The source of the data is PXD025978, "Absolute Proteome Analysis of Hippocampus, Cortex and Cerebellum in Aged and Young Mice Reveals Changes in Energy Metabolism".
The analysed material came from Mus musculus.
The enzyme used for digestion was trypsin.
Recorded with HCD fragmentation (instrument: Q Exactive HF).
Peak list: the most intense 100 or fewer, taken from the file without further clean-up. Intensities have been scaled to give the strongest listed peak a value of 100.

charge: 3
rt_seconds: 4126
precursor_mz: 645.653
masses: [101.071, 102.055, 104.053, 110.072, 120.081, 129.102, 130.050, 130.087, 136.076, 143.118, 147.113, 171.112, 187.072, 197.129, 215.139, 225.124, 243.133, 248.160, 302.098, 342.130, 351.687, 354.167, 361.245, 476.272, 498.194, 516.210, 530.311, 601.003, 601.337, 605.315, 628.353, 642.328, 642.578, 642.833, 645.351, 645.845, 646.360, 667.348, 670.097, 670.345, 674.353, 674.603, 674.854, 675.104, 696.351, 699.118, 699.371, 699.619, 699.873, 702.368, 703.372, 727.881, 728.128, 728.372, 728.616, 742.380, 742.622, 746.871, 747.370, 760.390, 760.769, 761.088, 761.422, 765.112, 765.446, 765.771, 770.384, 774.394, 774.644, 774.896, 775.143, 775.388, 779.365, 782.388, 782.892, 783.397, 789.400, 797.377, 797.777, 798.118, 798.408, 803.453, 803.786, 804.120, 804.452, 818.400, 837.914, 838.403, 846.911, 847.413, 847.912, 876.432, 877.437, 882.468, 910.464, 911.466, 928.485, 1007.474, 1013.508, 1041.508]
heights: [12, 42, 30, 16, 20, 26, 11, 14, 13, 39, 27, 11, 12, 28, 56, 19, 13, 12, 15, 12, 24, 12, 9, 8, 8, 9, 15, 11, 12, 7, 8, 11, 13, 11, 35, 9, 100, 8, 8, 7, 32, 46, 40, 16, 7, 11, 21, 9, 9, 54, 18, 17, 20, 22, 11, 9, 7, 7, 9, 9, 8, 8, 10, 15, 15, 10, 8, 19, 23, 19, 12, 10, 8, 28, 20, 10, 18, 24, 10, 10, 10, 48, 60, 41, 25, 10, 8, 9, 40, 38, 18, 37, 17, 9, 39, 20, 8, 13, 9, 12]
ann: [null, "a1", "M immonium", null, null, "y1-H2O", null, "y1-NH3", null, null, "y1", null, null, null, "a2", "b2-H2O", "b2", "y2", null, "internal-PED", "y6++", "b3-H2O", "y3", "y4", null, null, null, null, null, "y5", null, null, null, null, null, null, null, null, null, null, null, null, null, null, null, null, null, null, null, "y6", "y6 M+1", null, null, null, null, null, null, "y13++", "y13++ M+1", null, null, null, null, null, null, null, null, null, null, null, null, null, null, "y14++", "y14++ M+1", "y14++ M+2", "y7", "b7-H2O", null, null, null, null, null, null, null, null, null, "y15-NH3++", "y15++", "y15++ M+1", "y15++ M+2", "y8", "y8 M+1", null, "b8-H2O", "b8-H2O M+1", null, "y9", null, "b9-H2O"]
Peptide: ELEAERSLMSSPEDLTK (0.99)
PTMs: none
Calculated monoisotopic mass: 1933.9303 Da
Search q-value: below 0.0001
From protein: Microtubule-associated protein 1B (Map1b, P14873)
Position in protein: 819-835
Organism: Mus musculus
Precursor neutral mass: 1933.937 Da